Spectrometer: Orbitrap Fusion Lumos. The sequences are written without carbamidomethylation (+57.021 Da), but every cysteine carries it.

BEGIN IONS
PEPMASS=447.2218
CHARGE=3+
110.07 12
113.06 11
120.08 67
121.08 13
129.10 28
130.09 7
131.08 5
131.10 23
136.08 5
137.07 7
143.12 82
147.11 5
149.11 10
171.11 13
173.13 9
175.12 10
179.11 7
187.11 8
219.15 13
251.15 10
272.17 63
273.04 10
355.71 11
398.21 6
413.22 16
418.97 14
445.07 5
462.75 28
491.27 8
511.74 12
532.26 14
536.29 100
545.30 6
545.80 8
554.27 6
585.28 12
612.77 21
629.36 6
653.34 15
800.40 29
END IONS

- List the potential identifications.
  GLFVDRGVGS[Phospho]PR
How sure: almost certain

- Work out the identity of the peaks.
  120.08  imm(F)
143.12  a2+
171.11  b2+
175.12  y1+
272.17  y2+
355.71  y7-H3PO4++
398.21  y4-H3PO4+
413.22  y8-H3PO4++
462.75  y9-H3PO4++
511.74  y9++
536.29  y10-H3PO4++
585.28  y10++